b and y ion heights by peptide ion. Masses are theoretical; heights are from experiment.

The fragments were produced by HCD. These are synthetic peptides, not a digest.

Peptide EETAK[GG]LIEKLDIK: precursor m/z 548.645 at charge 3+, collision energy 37
147.113   58.0 "y1"
259.092   13.0 "b2"
260.197   100.0 "y2"
308.705   2.0 "y5^2"
375.224   17.0 "y3"
429.768   3.0 "y7^2"
488.308   20.0 "y4"
607.379   14.0 "y9^2"
616.403   23.0 "y5"
642.898   8.0 "y10^2"
673.315   1.0 "b5"
693.422   7.0 "y11^2"
745.445   38.0 "y6"
786.399   1.0 "b6"
858.529   31.0 "y7"
971.614   29.0 "y8"
1213.751   2.0 "y9"

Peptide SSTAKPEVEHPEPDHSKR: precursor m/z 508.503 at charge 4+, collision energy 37
175.071   15.0 "b2"
175.119   28.0 "y1"
264.156   37.0 "y4^2"
276.119   5.0 "b3"
303.214   12.0 "y2"
321.670   1.0 "y5^2"
322.498   4.0 "y8^3"
347.156   6.0 "b4"
368.184   5.0 "y9^3"
370.196   55.0 "y6^2"
390.246   38.0 "y3"
434.717   2.0 "y7^2"
465.232   14.0 "b9^2"
483.244   44.0 "y8^2"
487.236   5.0 "y12^3"
519.587   31.0 "y13^3"
527.305   57.0 "y4"
533.762   5.0 "b10^2"
551.773   17.0 "y9^2"
562.285   7.0 "y14^3"
616.294   2.0 "y10^2"
619.646   2.0 "y16^3"
642.332   8.0 "y5"
646.810   4.0 "b12^2"
648.657   2.0 "y17^3"
665.829   11.0 "y11^2"
701.346   7.0 "b7"
730.350   15.0 "y12^2"
739.385   100.0 "y6"
752.849   6.0 "b14^2"
778.876   61.0 "y13^2"
800.415   3.0 "b8"
842.924   2.0 "y14^2"
868.427   10.0 "y7"
929.457   12.0 "b9"
965.480   64.0 "y8"
1066.516   2.0 "b10"
1102.539   6.0 "y9"
1231.581   1.0 "y10"

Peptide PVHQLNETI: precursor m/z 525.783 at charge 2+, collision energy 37
132.102   100.0 "y1"
197.128   19.0 "b2"
231.627   19.0 "b4^2"
233.150   76.0 "y2"
288.169   15.0 "b5^2"
334.187   71.0 "b3"
345.190   50.0 "b6^2"
409.711   20.0 "b7^2"
462.246   91.0 "b4"
575.330   59.0 "b5"
689.373   57.0 "b6"
818.416   45.0 "b7"
919.463   9.0 "b8"

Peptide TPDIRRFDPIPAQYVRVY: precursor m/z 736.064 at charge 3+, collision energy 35
182.081   3.0 "y1"
370.214   1.0 "b6^2"
443.748   2.0 "b7^2"
498.269   4.0 "y8^2"
501.262   100.0 "b8^2"
549.788   1.0 "b9^2"
606.330   3.0 "b10^2"
690.375   1.0 "b12^2"
699.382   3.0 "y5"
754.404   2.0 "b13^2"
827.441   3.0 "y6"
835.936   1.0 "b14^2"
898.478   2.0 "y7"
995.531   14.0 "y8"
1205.668   42.0 "y10"

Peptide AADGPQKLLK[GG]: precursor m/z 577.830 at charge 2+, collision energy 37
143.081   48.0 "b2"
258.108   14.0 "b3"
261.156   100.0 "y1"
315.130   7.0 "b4"
374.240   32.0 "y2"
412.183   3.0 "b5"
420.769   24.0 "y6^2"
449.279   5.0 "y7^2"
487.324   7.0 "y3"
540.241   6.0 "b6"
615.419   20.0 "y4"
668.336   12.0 "b7"
743.477   4.0 "y5"
781.420   30.0 "b8"
840.530   25.0 "y6"
894.504   16.0 "b9"
897.552   15.0 "y7"
1012.579   7.0 "y8"

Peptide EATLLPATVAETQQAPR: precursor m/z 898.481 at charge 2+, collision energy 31
201.087   2.0 "b2"
272.172   3.0 "y2"
302.135   14.0 "b3"
343.209   2.0 "y3"
415.219   12.0 "b4"
528.303   6.0 "b5"
634.833   7.0 "y12^2"
691.375   2.0 "y13^2"
700.374   5.0 "y6"
829.416   4.0 "y7"
900.453   13.0 "y8"
999.522   6.0 "y9"
1100.569   6.0 "y10"
1171.607   4.0 "y11"
1268.659   100.0 "y12"
1381.743   6.0 "y13"

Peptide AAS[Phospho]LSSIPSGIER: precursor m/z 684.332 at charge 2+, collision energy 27
143.081   1.0 "b2"
175.119   3.0 "y1"
304.162   2.0 "y2"
310.080   4.0 "b3"
474.267   2.0 "y4"
510.196   2.0 "b5"
561.299   2.0 "y5"
658.352   100.0 "y6"
771.436   9.0 "y7"
858.468   23.0 "y8"
945.500   35.0 "y9"
1058.584   4.0 "y10"